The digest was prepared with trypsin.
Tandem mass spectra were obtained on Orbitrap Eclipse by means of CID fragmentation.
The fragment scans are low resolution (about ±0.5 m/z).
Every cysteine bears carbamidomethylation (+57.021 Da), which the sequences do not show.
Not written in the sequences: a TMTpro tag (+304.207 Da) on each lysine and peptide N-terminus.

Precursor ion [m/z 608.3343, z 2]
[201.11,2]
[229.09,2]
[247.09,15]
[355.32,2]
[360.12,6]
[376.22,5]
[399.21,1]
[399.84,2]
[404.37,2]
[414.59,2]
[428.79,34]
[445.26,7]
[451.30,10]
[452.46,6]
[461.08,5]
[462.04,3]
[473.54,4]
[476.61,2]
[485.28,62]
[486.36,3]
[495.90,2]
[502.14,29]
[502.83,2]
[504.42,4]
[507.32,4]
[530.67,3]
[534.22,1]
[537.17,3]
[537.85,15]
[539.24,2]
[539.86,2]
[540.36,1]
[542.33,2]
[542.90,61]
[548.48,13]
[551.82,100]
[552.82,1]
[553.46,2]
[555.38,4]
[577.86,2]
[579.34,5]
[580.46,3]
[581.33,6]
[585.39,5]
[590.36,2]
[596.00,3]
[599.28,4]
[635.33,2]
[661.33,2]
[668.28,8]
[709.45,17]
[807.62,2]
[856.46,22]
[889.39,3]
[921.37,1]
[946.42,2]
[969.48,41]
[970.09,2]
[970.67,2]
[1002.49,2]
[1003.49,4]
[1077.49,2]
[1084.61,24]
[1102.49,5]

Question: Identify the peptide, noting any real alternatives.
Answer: FEQFLDI
Posterior probability: 99%

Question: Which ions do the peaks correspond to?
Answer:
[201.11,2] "?"
[229.09,2] "?"
[247.09,15] "y2"
[355.32,2] "?"
[360.12,6] "y3"
[376.22,5] "?"
[399.21,1] "?"
[399.84,2] "?"
[404.37,2] "?"
[414.59,2] "?"
[428.79,34] "?"
[445.26,7] "?"
[451.30,10] "?"
[452.46,6] "?"
[461.08,5] "?"
[462.04,3] "?"
[473.54,4] "?"
[476.61,2] "?"
[485.28,62] "?"
[486.36,3] "?"
[495.90,2] "?"
[502.14,29] "?"
[502.83,2] "?"
[504.42,4] "?"
[507.32,4] "y4"
[530.67,3] "?"
[534.22,1] "?"
[537.17,3] "?"
[537.85,15] "?"
[539.24,2] "?"
[539.86,2] "?"
[540.36,1] "?"
[542.33,2] "?"
[542.90,61] "?"
[548.48,13] "?"
[551.82,100] "?"
[552.82,1] "?"
[553.46,2] "?"
[555.38,4] "?"
[577.86,2] "?"
[579.34,5] "?"
[580.46,3] "?"
[581.33,6] "b2"
[585.39,5] "?"
[590.36,2] "?"
[596.00,3] "?"
[599.28,4] "?"
[635.33,2] "y5"
[661.33,2] "?"
[668.28,8] "?"
[709.45,17] "b3"
[807.62,2] "?"
[856.46,22] "b4"
[889.39,3] "?"
[921.37,1] "?"
[946.42,2] "?"
[969.48,41] "b5"
[970.09,2] "?"
[970.67,2] "?"
[1002.49,2] "?"
[1003.49,4] "?"
[1077.49,2] "?"
[1084.61,24] "b6"
[1102.49,5] "?"

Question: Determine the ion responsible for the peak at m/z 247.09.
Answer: m/z 247.09 is assigned as y2, that is, the last 2 residues (DI), charge 1+.

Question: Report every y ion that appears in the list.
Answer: y2, y3, y4 and y5.

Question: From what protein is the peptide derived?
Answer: Protein kinase C delta type (Prkcd, P28867), residues 668 to 674.

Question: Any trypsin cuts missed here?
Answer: No, none.